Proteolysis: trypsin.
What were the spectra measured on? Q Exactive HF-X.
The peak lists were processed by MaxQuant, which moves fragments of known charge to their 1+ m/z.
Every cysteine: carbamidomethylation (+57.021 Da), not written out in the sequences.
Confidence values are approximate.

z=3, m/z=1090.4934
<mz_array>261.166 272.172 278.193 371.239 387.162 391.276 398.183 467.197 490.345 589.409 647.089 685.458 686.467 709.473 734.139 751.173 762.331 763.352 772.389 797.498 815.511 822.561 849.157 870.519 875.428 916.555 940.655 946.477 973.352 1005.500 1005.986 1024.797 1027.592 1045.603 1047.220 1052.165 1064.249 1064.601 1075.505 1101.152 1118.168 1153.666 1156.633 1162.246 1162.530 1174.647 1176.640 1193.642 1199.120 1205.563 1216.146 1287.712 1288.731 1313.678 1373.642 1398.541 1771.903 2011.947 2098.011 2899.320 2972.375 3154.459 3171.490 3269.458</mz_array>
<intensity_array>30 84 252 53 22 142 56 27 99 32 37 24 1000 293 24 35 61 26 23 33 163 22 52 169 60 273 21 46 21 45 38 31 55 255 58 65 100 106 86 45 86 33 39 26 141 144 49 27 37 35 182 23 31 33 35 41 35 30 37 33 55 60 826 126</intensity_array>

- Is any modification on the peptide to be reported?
  Yes, record phosphorylation on S14.

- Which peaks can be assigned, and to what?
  {"272.172": "y2", "371.239": "y3", "709.473": "y6", "822.561": "y7", "1153.666": "y10", "1313.678": "y11", "772.389": "y13²⁺", "387.162": "b3", "762.331": "b6", "875.428": "b7", "946.477": "b8", "1075.505": "b9", "1162.530": "b10", "1373.642": "b12", "1005.500": "y18-H3PO4²⁺", "1205.563": "y22-H3PO4²⁺", "3269.458": "p"}

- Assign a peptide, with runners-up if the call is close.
  1. RDDFLDLAESPNAS[Phospho]DTECSDEIPLKVPR | 95%
2. RDDFLDLAESPNASDT[Phospho]ECSDEIPLKVPR | 5%

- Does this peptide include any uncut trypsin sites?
  Count: 2. Location: after R1 and K25.

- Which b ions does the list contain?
  b3, b6, b7, b8, b9, b10 and b12.

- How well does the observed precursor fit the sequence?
  Error in ppm: -0.4 (calculated m/z 1090.4938).

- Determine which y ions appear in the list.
  y2, y3, y6, y7, y10, y11 and y13.